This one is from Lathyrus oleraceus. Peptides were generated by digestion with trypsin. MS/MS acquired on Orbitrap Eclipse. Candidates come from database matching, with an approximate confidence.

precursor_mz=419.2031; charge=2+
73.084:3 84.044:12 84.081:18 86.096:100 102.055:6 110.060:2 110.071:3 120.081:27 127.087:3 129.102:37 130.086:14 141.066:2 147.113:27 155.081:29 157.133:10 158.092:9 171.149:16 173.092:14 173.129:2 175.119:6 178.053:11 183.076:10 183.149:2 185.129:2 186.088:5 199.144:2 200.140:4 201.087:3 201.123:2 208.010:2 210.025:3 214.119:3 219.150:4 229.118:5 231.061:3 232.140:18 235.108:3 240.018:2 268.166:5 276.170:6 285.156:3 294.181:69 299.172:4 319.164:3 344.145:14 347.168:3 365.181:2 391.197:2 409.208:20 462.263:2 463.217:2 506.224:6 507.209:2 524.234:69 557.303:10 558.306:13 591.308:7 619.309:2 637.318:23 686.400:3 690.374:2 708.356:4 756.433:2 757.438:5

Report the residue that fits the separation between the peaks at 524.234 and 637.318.
Subtraction gives 113.084, which matches the residue mass of leucine or isoleucine (L/I) (113.084).

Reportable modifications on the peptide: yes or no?
Negative.

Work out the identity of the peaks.
y1 = 147.11; y2 = 294.18; y3 = 409.21; y4 = 524.23; y5 = 637.32; y5++ = 319.16; y6 = 708.36; b2 = 201.09; y1-H2O = 129.10; y1-NH3 = 130.09; y2-H2O = 276.17; y3-H2O = 391.20; y4-H2O = 506.22; y4-NH3 = 507.21; y5-H2O = 619.31; b2-H2O = 183.08; a1 = 102.06; a2 = 173.09; AI-CO internal = 157.13; AI internal = 185.13; ID-CO internal = 201.12; ID internal = 229.12; DD internal = 231.06; IDD internal = 344.15; immonium E-H2O = 84.04; immonium K-NH3 = 84.08; immonium L/I = 86.10; immonium F = 120.08

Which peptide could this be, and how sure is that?
1. EAIDDFK (confidence 0.99)